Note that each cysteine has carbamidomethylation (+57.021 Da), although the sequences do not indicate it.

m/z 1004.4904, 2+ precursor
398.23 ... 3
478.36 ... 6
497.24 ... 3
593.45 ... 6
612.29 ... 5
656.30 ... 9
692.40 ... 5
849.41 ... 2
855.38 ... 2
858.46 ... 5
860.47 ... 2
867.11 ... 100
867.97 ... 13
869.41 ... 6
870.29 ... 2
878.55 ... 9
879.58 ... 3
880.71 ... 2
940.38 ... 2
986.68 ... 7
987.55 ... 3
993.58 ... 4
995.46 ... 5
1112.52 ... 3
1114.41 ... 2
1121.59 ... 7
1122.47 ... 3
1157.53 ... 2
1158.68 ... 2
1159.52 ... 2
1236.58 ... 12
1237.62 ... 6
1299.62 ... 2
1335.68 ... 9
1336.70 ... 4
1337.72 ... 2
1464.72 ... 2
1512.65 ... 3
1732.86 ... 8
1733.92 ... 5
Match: QFPGNEVDQDWVDFLAK
Confidence in the match: 0.99
Mods: none; Elemental formula: C92H130N22O29; Error: +14.4 ppm; Share of listed intensity explained: 80%; Cleavages seen: 10 of 16; Neutral mass: 2006.966 Da
Fragment annotation: y4 = 478.36, y5 = 593.45, y6 = 692.40, y7 = 878.55, y8 = 993.58, y8^2 = 497.24, y9 = 1121.59, y10 = 1236.58, y11 = 1335.68, y12 = 1464.72, y15 = 1732.86, y15^2 = 867.11, y7-H2O = 860.47, b6-NH3 = 656.30, b8-H2O = 869.41, b10-H2O = 1112.52, b11-NH3 = 1299.62, b13-H2O = 1512.65, prec-H2O^2 = 995.46, b8-H2O 13C = 870.29, y7 13C = 879.58, y9 13C = 1122.47, y10 13C = 1237.62, y11 13C = 1336.70, y15 13C = 1733.92

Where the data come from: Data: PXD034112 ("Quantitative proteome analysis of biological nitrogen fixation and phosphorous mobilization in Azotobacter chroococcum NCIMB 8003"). The protease here was trypsin. The measurements used Orbitrap Fusion as the mass spectrometer and CID for fragmentation. Expect fragment mass errors of up to 0.5 m/z.